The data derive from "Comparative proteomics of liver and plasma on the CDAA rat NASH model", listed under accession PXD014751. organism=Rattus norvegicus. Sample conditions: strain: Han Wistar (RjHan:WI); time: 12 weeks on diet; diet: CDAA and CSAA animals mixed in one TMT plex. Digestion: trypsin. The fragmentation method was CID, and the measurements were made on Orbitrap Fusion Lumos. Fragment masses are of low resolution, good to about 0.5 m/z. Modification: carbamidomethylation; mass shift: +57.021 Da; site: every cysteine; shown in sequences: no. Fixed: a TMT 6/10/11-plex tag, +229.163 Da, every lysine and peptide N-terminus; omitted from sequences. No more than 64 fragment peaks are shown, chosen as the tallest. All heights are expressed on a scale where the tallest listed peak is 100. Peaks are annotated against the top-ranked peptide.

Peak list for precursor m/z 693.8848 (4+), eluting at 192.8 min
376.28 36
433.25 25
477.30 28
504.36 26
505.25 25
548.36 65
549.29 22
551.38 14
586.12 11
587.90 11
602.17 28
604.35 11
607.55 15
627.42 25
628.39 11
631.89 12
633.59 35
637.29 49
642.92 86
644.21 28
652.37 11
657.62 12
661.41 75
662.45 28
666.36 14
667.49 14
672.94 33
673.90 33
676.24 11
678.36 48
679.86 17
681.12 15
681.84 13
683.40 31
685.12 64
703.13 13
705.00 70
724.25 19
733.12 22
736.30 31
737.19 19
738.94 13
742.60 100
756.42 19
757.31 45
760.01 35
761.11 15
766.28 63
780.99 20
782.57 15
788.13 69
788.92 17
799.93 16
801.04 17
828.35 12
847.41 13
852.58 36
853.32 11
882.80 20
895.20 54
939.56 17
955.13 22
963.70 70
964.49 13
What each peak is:
| m/z | ion |
|---|---|
| 376.28 | y(1) +K |
| 477.30 | y(2) +T |
| 548.36 | y(3) +A |
| 661.41 | y(4) +L |
| 847.41 | y(5) +W |
| 757.31 | y(10) 2+ |
| 801.04 | y(11) 2+ +S |
| 939.56 | y(13) 2+ +NY |
| 683.40 | b(5) |
| 782.57 | b(6) +V |
| 756.42 | b(12) 2+ |
| 895.20 | b(14) 2+ +YN |
| 963.70 | b(15) 2+ +H |
| 642.92 | b(15) 3+ |
| 705.00 | b(16) 3+ +W |
| 742.60 | b(17) 3+ +L |
| 766.28 | b(18) 3+ +A |
| 549.29 | y(3) 13C |
| 662.45 | y(4) 13C |
Sequence: VAGLLVLNYSHDYNHWLATK, confident
Bond coverage: 12 of 19; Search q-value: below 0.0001; Protein match: Carbamoyl-phosphate synthase [ammonia], mitochondrial (Cps1, P07756); Residues: 128-147; Organism: Rattus norvegicus; Measured neutral mass: 2771.510 Da; Residues whose order the peaks leave open: V1-L5, N8-Y9, H11-D12, Y13-N14